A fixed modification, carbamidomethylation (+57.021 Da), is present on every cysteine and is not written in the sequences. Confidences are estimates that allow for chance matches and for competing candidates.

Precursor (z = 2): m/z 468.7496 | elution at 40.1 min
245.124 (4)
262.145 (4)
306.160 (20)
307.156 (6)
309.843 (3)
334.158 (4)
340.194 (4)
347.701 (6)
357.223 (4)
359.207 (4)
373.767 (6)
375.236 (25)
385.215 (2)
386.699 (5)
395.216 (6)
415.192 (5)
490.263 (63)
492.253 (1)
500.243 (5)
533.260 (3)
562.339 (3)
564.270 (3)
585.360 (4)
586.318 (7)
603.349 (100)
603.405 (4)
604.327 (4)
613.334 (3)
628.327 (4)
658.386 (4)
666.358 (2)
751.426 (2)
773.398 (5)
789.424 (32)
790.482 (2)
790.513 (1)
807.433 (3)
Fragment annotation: {"375.24": "y3", "490.26": "y4", "603.35": "y5", "789.42": "y6", "395.22": "y6++", "334.16": "b2", "245.12": "y2-NH3", "357.22": "y3-H2O", "586.32": "y5-NH3", "386.70": "y6-NH3++", "306.16": "a2"}
Rank 1: FWLDISR
Probability: 0.99
Molecular formula: C45H65N11O11; Calculated monoisotopic mass: 935.4865 Da; Error: -2.0 ppm; Explained intensity: 75%; From protein: ADP/GDP-polyphosphate phosphotransferase (ppk2, A0A0H3CBT8); Residues: 140-146; Measured neutral mass: 935.485 Da

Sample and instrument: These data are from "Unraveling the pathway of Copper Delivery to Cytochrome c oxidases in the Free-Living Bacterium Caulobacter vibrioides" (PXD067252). Sample species: Caulobacter vibrioides NA1000. Conditions of this sample: strain: NA1000; material: whole cells. The proteins underwent trypsin digestion. Instrument | timsTOF Pro.